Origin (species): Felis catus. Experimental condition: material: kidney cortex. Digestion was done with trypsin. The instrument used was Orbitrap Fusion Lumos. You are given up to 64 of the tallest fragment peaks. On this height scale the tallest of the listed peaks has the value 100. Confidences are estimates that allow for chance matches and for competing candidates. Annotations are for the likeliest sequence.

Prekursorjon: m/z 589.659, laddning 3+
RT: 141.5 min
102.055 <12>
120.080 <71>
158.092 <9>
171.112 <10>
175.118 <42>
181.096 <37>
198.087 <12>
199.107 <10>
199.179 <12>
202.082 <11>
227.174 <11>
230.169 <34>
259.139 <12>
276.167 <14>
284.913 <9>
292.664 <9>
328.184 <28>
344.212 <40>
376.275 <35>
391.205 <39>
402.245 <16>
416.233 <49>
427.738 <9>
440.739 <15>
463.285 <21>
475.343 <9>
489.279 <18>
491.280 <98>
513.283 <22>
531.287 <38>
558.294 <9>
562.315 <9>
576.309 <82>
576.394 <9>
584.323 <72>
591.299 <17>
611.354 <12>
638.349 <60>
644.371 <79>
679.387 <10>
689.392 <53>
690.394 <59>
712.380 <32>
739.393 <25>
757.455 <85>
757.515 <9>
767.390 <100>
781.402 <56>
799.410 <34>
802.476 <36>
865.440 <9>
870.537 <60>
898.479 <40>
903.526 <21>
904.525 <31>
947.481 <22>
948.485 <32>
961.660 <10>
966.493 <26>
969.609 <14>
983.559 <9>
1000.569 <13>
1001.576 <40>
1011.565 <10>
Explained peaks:
  102.055 immonium E
  120.080 immonium F
  158.092 y1-NH3
  171.112 internal PT-CO
  175.118 y1
  181.096 internal PT-H2O
  199.107 internal PT
  199.179 internal LL-CO
  202.082 internal SN
  227.174 internal LL
  230.169 whole tag
  259.139 y2-NH3
  276.167 y2
  344.212 b1
  463.285 a2
  489.279 y4
  491.280 b2
  558.294 y5-H2O
  576.309 y5
  638.349 b3
  689.392 y6
  712.380 y12++
  739.393 a4
  767.390 b4
  802.476 y7
  903.526 y8
  947.481 b6-H2O
  1000.569 y9
Sequences that fit:
- [TMT6plex]-NFFEPTLLSNVTR | high, 99%
Molecular formula: C78[13C]4H128N19[15N]O23
Calculated mass: 1765.9566 Da
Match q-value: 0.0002